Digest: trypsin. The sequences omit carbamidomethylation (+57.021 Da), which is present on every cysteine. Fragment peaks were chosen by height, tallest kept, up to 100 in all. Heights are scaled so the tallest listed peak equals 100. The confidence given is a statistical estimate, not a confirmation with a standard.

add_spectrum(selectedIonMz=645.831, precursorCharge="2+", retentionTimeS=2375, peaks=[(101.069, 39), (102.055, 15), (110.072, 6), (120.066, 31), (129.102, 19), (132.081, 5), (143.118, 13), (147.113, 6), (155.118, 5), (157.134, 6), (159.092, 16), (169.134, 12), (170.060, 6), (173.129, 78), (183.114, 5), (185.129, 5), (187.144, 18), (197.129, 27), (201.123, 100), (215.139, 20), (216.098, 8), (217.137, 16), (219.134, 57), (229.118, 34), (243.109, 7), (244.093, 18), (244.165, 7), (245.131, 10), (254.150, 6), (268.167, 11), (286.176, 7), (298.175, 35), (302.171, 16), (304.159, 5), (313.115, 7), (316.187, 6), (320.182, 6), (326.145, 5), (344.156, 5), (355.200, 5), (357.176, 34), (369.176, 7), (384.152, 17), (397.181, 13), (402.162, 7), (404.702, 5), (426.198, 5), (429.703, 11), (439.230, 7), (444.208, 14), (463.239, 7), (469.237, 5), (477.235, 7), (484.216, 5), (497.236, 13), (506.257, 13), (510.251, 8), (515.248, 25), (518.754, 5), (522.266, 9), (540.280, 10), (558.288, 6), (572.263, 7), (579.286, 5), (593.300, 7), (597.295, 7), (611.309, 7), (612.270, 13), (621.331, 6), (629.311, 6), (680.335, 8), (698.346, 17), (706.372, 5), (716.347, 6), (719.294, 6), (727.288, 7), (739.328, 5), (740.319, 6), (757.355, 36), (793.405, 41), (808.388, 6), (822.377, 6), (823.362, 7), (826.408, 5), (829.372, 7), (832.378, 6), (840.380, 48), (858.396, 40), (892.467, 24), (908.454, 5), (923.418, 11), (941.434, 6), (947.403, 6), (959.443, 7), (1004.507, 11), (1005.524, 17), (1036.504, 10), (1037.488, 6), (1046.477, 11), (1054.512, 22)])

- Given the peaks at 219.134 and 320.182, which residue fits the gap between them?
  gap=101.048; residue=threonine (T); residue mass=101.048

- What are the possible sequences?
  IDQSAGGQTITVT (0.99)

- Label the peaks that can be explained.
  - 101.069: imm(Q)
- 102.055: y1-H2O
- 120.066: y1
- 201.123: a2
- 216.098: internal SAG
- 219.134: y2
- 229.118: b2
- 243.109: internal GGQ
- 298.175: internal TIT-H2O
- 302.171: y3-H2O
- 316.187: internal TIT
- 320.182: y3
- 344.156: internal QSAG
- 357.176: b3
- 402.162: internal DQSA
- 426.198: b4-H2O
- 444.208: b4
- 497.236: b5-H2O
- 515.248: b5
- 572.263: b6
- 612.270: b7-NH3
- 739.328: b8-H2O
- 740.319: b8-NH3
- 757.355: b8
- 840.380: b9-H2O
- 858.396: b9
- 1054.512: b11-H2O